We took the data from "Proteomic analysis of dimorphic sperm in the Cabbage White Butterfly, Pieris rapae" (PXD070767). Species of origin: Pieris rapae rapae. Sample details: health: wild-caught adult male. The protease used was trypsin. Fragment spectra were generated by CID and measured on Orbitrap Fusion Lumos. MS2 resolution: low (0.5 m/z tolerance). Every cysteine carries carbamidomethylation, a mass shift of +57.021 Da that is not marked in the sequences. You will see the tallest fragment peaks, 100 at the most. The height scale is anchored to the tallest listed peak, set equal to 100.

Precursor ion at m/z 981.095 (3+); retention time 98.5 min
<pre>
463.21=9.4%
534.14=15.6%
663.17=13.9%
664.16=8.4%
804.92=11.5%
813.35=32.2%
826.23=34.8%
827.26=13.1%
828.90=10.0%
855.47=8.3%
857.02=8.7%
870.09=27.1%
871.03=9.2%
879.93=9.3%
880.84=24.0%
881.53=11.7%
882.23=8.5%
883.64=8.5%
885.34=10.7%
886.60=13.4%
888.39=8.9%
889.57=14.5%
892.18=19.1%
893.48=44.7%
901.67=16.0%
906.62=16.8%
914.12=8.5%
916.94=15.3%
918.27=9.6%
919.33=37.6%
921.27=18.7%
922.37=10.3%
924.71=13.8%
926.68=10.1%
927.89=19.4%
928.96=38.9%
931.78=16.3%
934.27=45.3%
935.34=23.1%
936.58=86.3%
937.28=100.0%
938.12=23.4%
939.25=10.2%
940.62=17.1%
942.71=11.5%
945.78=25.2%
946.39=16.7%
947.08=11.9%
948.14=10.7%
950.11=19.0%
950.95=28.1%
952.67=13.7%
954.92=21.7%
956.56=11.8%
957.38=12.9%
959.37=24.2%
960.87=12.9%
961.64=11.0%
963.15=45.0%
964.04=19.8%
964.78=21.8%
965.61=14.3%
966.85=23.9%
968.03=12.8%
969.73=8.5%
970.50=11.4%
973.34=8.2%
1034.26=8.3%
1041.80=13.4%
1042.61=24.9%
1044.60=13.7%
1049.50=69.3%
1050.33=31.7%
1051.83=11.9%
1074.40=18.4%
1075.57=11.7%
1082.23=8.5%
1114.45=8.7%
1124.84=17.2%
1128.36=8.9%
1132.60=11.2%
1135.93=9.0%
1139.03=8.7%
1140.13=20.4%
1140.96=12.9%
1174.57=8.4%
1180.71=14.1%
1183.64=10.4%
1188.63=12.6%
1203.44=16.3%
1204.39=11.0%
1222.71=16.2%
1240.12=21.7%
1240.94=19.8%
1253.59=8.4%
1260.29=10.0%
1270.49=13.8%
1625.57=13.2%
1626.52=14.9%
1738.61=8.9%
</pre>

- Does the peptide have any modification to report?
  Yes, record acetylation on the N-terminus.

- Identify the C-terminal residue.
  R, arginine.

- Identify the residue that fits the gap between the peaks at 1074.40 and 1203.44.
  The spacing comes out at 129.04. That corresponds to glutamate (E), residue mass 129.04.

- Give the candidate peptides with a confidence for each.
  [Acetyl]-MDIYFVDNGRQDEIETFYEACQR
Chance of being right: 0.99

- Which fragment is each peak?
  {"y3+": 463.21, "y4+": 534.14, "y5+": 663.17, "b13++": 813.35, "y6+": 826.23, "y6+ M+1": 827.26, "b14++": 870.09, "b15++": 934.27, "y7+": 973.34, "b17-H2O++": 1049.50, "y8+": 1074.40, "y8+ M+1": 1075.57, "b18++": 1140.13, "y9+": 1203.44, "y9+ M+1": 1204.39, "b20++": 1240.12, "b10+": 1253.59, "y20++": 1270.49, "b13+": 1625.57, "b13+ M+1": 1626.52}

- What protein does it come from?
  Uncharacterized protein (PMACD_LOCUS3967, A0A821PNN0, Pieris macdunnoughi), residues 1 to 23.

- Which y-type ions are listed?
  y3, y4, y5, y6, y7, y8, y9 and y20.

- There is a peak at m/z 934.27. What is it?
  m/z 934.27 is labelled b15++, which refers to the first 15 residues (MDIYFVDNGRQDEIE), charge 2+.

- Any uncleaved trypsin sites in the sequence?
  Yes, 1: after R10.